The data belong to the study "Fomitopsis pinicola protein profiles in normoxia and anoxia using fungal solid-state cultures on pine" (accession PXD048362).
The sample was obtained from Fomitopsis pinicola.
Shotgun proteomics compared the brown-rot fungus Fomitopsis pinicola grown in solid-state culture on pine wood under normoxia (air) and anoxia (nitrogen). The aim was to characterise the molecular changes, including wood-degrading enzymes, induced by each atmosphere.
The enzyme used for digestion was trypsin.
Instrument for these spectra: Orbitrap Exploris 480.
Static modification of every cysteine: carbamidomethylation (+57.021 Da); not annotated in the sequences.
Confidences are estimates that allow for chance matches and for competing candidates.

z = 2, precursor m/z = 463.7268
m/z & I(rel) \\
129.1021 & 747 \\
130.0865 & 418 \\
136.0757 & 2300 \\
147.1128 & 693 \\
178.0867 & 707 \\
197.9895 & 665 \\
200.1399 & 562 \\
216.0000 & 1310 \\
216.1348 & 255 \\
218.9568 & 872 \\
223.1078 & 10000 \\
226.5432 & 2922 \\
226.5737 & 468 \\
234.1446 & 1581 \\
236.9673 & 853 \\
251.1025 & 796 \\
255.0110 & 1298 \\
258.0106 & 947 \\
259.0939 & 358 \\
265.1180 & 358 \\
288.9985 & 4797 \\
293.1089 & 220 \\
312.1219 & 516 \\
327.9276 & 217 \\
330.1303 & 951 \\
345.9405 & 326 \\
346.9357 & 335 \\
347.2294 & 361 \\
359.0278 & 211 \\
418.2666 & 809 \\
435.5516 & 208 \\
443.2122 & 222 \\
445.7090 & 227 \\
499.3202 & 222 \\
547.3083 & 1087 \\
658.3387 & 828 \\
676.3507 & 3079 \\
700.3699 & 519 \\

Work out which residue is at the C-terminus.
Lysine (K)

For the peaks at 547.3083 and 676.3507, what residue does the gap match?
The spacing of 129.0424 matches glutamate (E), whose residue mass is 129.0426.

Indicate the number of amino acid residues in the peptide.
The peptide has 8 residues.

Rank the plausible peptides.
SYEEALSK
ID confidence: 0.99
Not ruled out: none

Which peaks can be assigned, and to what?
147.1128 → y1+
234.1446 → y2+
347.2294 → y3+
418.2666 → y4+
547.3083 → y5+
676.3507 → y6+
251.1025 → b2+
129.1021 → y1-H2O+
130.0865 → y1-NH3+
216.1348 → y2-H2O+
658.3387 → y6-H2O+
223.1078 → a2+
259.0939 → internal EE
330.1303 → internal EEA
443.2122 → internal EEAL
136.0757 → immonium Y

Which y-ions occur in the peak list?
y1, y2, y3, y4, y5 and y6.

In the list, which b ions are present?
b2.

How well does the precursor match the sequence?
theoretical_mz=463.7269; error=-0.2 ppm.